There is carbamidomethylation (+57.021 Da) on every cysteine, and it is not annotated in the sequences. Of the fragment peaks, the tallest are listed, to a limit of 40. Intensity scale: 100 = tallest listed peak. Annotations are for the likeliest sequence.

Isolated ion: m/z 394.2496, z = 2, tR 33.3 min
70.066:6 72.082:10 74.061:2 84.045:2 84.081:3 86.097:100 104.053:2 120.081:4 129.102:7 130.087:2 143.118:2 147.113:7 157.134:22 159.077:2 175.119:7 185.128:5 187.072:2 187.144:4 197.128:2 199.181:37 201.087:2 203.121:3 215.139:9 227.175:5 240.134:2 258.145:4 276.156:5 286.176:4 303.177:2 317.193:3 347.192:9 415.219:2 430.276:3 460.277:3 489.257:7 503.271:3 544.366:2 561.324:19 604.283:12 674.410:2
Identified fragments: 147.113 [y1 +K], 276.156 [y2 +E], 347.192 [y3 +A], 460.277 [y4 +L], 561.324 [y5 +T], 674.410 [y6 +I], 227.175 [b2 +LI], 129.102 [y1-18], 130.087 [y1-17], 258.145 [y2-18], 199.181 [a2], 157.134 [internal LA-28], 185.128 [internal LA], 187.144 [internal IT-28], 197.128 [internal IT-18], 201.087 [internal AE], 215.139 [internal IT], 286.176 [internal TLA], 415.219 [internal TLAE], 74.061 [imm T], 84.045 [imm E-18], 84.081 [imm K-17], 86.097 [imm L/I]
Call: LITLAEK, probability 99%
Theoretical neutral mass: 786.4851 Da
Mass error: -0.6 ppm
Explained intensity: 78%
Backbone bonds with an ion: 6 of 6
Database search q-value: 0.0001

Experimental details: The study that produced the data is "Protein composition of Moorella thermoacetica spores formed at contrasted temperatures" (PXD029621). Source species: Moorella thermoacetica ATCC 39073. Cleavage enzyme: trypsin. MS/MS on Exactive Plus, fragmentation by HCD.